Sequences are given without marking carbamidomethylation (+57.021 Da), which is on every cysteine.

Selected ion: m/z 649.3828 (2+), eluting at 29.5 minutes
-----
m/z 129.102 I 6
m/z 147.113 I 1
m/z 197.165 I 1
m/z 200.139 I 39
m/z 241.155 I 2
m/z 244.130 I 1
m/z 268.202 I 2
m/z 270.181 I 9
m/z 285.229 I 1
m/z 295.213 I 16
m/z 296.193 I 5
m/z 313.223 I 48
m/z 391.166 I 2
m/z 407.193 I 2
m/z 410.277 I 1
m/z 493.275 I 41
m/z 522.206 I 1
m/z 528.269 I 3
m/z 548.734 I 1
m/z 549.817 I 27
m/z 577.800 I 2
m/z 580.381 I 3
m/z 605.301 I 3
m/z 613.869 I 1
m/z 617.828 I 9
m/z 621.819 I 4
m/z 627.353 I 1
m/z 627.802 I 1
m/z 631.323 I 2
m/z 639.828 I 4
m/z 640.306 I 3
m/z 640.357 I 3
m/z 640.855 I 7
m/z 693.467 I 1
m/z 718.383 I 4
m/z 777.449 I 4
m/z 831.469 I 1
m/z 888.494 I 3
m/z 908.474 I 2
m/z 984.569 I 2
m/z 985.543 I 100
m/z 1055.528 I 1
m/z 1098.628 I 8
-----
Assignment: AKIPGLLNQTSR
Certainty: near certain
PTMs: none
Elemental formula: C56H100N18O17
Theoretical neutral mass: 1296.7514 Da
Matched intensity: 78%
Precursor neutral mass: 1296.751 Da
Stretches of unproven order: N8-R12
Explained peaks:
- 605.301: y5
- 718.383: y6 +L
- 831.469: y7 +L
- 888.494: y8 +G
- 985.543: y9 +P
- 493.275: y9 2+
- 1098.628: y10 +I
- 549.817: y10 2+
- 613.869: y11 2+ +K
- 200.139: b2 +AK
- 313.223: b3 +I
- 410.277: b4 +P
- 580.381: b6 +GL
- 693.467: b7 +L
- 295.213: b3-H2O
- 285.229: a3

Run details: Conditions of this sample: run type: standard. MS2 fragmentation method: HCD. Sample: chemically synthesised peptides.